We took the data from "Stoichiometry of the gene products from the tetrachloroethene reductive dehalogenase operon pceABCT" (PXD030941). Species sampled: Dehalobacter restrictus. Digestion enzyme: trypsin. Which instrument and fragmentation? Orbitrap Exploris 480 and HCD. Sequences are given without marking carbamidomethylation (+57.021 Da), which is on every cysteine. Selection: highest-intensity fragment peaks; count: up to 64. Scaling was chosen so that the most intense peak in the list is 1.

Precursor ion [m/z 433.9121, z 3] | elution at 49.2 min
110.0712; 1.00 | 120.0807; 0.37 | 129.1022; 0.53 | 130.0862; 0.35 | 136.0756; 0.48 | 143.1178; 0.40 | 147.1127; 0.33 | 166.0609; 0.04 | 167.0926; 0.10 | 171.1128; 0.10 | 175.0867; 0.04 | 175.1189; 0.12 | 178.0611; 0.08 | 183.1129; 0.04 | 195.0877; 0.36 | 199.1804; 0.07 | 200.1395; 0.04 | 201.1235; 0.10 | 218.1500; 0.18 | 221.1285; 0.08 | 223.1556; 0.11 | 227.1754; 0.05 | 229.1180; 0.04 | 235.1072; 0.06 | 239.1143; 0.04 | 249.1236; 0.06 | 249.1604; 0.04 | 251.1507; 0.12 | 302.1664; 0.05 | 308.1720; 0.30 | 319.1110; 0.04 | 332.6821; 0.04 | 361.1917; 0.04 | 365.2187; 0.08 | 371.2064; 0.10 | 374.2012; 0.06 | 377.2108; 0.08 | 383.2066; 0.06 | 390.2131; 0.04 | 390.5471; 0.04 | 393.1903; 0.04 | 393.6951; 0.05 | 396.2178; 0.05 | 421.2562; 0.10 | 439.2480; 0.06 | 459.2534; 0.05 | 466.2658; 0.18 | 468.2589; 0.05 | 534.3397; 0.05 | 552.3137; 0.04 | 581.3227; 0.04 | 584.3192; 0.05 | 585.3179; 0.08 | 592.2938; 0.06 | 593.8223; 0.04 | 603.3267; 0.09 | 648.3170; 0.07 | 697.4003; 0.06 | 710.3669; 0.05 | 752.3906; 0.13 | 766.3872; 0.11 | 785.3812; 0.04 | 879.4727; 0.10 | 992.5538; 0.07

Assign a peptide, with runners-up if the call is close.
1) LGHILYHTFAK (secure, 99%)

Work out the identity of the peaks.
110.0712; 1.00 [imm(H)] | 120.0807; 0.37 [imm(F)] | 129.1022; 0.53 [y1-18] | 130.0862; 0.35 [y1-17] | 136.0756; 0.48 [imm(Y)] | 143.1178; 0.40 [a2] | 147.1127; 0.33 [y1] | 166.0609; 0.04 [unassigned] | 167.0926; 0.10 [internal GH-28] | 171.1128; 0.10 [b2] | 175.0867; 0.04 [unassigned] | 175.1189; 0.12 [unassigned] | 178.0611; 0.08 [unassigned] | 183.1129; 0.04 [y3(2+)] | 195.0877; 0.36 [internal GH] | 199.1804; 0.07 [internal IL-28] | 200.1395; 0.04 [y2-18] | 201.1235; 0.10 [y2-17] | 218.1500; 0.18 [y2] | 221.1285; 0.08 [internal TF-28] | 223.1556; 0.11 [internal HI-28] | 227.1754; 0.05 [internal IL] | 229.1180; 0.04 [unassigned] | 235.1072; 0.06 [unassigned] | 239.1143; 0.04 [internal HT] | 249.1236; 0.06 [internal TF] | 249.1604; 0.04 [unassigned] | 251.1507; 0.12 [internal HI] | 302.1664; 0.05 [y5(2+)] | 308.1720; 0.30 [b3] | 319.1110; 0.04 [unassigned] | 332.6821; 0.04 [unassigned] | 361.1917; 0.04 [unassigned] | 365.2187; 0.08 [y3] | 371.2064; 0.10 [unassigned] | 374.2012; 0.06 [unassigned] | 377.2108; 0.08 [y9(3+)] | 383.2066; 0.06 [unassigned] | 390.2131; 0.04 [unassigned] | 390.5471; 0.04 [unassigned] | 393.1903; 0.04 [unassigned] | 393.6951; 0.05 [unassigned] | 396.2178; 0.05 [y10(3+)] | 421.2562; 0.10 [b4] | 439.2480; 0.06 [unassigned] | 459.2534; 0.05 [b8-18(2+)] | 466.2658; 0.18 [y4] | 468.2589; 0.05 [b8(2+)] | 534.3397; 0.05 [b5] | 552.3137; 0.04 [unassigned] | 581.3227; 0.04 [unassigned] | 584.3192; 0.05 [unassigned] | 585.3179; 0.08 [y5-18] | 592.2938; 0.06 [unassigned] | 593.8223; 0.04 [y10(2+)] | 603.3267; 0.09 [y5] | 648.3170; 0.07 [unassigned] | 697.4003; 0.06 [b6] | 710.3669; 0.05 [unassigned] | 752.3906; 0.13 [unassigned] | 766.3872; 0.11 [y6] | 785.3812; 0.04 [unassigned] | 879.4727; 0.10 [y7] | 992.5538; 0.07 [y8]